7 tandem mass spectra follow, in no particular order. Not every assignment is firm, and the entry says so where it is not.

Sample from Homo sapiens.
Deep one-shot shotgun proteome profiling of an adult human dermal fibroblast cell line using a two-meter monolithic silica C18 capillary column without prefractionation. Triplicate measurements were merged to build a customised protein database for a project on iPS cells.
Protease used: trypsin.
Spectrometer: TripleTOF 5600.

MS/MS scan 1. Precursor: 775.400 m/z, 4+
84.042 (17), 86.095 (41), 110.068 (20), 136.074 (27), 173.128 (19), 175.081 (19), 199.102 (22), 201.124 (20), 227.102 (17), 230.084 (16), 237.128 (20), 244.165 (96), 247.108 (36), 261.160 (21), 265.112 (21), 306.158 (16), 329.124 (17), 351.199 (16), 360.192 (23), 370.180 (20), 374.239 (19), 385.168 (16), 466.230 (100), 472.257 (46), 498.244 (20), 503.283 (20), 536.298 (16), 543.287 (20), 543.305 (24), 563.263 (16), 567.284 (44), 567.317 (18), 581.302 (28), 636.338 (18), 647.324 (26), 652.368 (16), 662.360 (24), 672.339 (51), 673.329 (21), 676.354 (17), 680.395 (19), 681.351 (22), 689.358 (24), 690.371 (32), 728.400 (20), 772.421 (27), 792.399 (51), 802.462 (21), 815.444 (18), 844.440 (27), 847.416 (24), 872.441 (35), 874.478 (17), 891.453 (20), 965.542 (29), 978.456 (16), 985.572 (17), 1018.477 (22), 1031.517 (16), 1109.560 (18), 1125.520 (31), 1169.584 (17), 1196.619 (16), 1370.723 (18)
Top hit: YTLPPGVDPTQVSSSLSPEGTLTVEAPMPK - 60%
Fragment assignments: 466.230: int PPGVD | 244.165: y2+ | 672.339: y6+ | 472.257: y4+ | 86.095: imm L/I | 247.108: b2-H2O+ | 872.441: y8+ | 136.074: imm Y | 360.192: b3-H2O+ | 237.128: a2+ | 543.287: y5+ | 728.400: b7+ | 676.354: y13-H2O++ | 1169.584: b11+ | 385.168: int PEGT | 351.199: int PPGV

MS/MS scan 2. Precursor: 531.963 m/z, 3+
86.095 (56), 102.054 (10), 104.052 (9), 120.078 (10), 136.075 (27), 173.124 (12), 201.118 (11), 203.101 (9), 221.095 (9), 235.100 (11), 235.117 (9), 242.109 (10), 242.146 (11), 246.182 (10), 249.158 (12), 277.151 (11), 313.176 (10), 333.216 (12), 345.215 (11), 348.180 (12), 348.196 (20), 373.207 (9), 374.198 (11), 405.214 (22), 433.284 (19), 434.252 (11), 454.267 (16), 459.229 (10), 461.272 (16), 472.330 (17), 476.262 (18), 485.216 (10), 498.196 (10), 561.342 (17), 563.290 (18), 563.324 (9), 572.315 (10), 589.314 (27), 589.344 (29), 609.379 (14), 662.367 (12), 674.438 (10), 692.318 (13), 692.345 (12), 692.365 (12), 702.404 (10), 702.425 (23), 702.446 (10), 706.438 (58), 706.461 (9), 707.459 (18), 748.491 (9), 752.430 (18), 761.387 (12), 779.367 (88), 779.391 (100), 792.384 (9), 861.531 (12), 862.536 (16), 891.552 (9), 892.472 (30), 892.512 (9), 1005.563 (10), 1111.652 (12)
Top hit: LAYLQILSEETSVK - 99%
Fragment assignments: 779.367: y7+ | 86.095: imm L/I | 892.472: y8+ | 589.344: b5+ | 136.075: imm Y | 702.425: b6+ | 405.214: int YLQ | 348.196: b3+ | 433.284: a4+ | 561.342: a5+ | 461.272: b4+ | 333.216: y3+ | 692.345: y6+ | 761.387: y7-H2O+ | 102.054: imm E | 572.315: b5-NH3+ | 1005.563: y9+ | 246.182: y2+

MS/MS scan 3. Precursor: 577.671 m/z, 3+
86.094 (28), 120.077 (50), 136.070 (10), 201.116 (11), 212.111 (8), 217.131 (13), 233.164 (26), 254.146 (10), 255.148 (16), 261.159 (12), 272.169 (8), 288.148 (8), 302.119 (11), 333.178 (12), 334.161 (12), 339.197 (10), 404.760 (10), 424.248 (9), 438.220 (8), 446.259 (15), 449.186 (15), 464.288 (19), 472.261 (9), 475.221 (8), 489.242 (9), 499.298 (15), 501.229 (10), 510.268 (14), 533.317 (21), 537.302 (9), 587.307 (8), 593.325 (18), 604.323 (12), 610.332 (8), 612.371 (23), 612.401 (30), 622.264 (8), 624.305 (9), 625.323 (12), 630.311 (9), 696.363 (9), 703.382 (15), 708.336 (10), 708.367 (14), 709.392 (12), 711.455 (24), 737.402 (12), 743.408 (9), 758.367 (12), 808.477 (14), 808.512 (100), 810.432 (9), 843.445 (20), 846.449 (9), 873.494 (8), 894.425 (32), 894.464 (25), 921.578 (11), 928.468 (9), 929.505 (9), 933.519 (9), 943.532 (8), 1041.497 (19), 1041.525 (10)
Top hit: VSPPGVLC(+57.02)LPVLNIPR - 90%
Fragment assignments: 808.512: y7+ | 86.094: imm L/I | 711.455: y6+ | 612.371: y5+ | 464.288: int PPGVL | 255.148: y2-NH3+ | 499.298: y4+ | 921.578: y8+ | 404.760: y7++ | 810.432: b8+ | 537.302: b6+ | 272.169: y2+

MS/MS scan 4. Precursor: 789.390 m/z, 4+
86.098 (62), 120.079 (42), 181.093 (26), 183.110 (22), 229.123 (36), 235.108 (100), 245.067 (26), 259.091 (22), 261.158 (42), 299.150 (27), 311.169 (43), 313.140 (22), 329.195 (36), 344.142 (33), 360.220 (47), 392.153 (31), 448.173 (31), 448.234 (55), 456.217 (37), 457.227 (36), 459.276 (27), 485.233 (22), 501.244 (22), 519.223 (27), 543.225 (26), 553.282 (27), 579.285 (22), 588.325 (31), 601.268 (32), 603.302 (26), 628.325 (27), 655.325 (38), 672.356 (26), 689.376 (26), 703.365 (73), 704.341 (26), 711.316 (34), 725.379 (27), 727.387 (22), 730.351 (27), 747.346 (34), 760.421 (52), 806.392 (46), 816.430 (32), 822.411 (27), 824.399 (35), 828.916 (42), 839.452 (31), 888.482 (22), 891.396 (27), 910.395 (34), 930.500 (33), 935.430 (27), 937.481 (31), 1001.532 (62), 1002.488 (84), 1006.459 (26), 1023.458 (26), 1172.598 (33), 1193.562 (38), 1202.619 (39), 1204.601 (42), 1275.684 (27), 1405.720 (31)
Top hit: ADFNAVEYINTLFPTEQSLANIDEVVNK - 90%
Fragment assignments: 703.365: y6+ | 1001.532: y9+ | 86.098: imm L/I | 360.220: y3+ | 1204.601: y21++ | 120.079: imm F | 261.158: y2+ | 828.916: y15++ | 457.227: y8-NH3++ | 910.395: b8+ | 930.500: y8+ | 601.268: b6-NH3+ | 588.325: y5+ | 519.223: b5+ | 1006.459: b9-NH3+ | 1023.458: b9+

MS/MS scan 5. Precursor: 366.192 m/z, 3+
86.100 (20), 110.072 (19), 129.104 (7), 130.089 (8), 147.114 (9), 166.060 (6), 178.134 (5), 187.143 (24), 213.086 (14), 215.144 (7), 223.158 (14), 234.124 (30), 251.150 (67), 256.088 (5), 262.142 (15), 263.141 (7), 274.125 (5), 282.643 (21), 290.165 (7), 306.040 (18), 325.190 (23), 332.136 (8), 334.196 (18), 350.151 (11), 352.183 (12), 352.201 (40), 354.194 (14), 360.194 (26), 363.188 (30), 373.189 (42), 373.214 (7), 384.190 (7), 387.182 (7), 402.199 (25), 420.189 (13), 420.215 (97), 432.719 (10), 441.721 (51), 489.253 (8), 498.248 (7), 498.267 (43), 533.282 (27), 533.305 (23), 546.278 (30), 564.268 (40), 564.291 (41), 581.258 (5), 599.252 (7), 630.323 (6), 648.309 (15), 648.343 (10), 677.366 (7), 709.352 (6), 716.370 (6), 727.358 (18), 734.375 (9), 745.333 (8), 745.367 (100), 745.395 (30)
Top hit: TLHPDLGTDK - 99%
Fragment assignments: 745.367: y7+ | 420.215: y4+ | 251.150: int LH | 441.721: y8++ | 498.267: y9++ | 373.189: y7++ | 352.201: b3+ | 564.268: b5+ | 363.188: y3+ | 533.282: y5+ | 360.194: precursor-H2O+++ | 402.199: y4-H2O+ | 187.143: a2+ | 282.643: b5++ | 110.072: imm H | 727.358: y7-H2O+ | 262.142: y2+ | 648.309: y6+ | 213.086: int PD | 223.158: int LH-CO | 432.719: y8-H2O++ | 147.114: y1+ | 734.375: b7+ | 489.253: y9-H2O++ | 129.104: y1-H2O+ | 677.366: b6+ | 716.370: b7-H2O+

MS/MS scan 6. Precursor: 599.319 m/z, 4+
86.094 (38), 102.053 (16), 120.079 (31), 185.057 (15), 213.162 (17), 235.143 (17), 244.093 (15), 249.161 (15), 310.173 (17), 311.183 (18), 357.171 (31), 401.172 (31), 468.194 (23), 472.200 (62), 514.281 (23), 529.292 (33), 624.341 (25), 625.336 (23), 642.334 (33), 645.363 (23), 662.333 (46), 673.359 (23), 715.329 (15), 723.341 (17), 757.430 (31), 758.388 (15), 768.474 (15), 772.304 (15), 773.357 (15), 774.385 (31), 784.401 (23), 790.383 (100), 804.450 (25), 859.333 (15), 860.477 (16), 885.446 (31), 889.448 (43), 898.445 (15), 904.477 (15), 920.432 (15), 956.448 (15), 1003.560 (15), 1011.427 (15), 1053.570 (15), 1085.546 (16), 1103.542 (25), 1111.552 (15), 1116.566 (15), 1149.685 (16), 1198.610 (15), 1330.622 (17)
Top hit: DDAVALVDVIAPPDFVLDSPIGR - 60%
Fragment assignments: 472.200: b5+ | 86.094: imm L/I | 401.172: b4+ | 120.079: imm F | 757.430: y7+ | 898.445: b9+ | 1003.560: y9+ | 1198.610: y11-NH3+

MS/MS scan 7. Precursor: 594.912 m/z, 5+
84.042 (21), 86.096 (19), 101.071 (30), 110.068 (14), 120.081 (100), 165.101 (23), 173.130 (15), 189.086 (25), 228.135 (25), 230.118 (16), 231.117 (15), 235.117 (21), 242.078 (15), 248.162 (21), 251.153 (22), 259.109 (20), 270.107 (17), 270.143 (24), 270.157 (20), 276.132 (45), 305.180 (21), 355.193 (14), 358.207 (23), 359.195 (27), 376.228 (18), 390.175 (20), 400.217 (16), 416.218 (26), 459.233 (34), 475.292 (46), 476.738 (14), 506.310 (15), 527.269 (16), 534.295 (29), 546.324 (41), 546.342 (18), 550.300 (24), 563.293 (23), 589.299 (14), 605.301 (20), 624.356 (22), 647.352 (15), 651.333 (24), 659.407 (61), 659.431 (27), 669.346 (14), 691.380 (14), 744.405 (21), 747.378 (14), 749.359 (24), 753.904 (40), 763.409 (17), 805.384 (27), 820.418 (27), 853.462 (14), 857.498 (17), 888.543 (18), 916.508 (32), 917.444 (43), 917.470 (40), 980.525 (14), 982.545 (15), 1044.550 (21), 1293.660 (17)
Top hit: TSVQFQNFSPTVVHPGDLQTQLAVQTK - 90%
Fragment assignments: 120.081: imm F | 659.407: y6+ | 475.292: y4+ | 546.324: y5+ | 101.071: imm Q | 805.384: b7+ | 359.195: y3-NH3+ | 416.218: b4+ | 189.086: b2+ | 270.143: b3-H2O+ | 358.207: y3-H2O+ | 563.293: b5+ | 248.162: y2+ | 390.175: int FQN | 86.096: imm L/I | 270.107: int PGD | 400.217: int AVQT | 691.380: y13-NH3++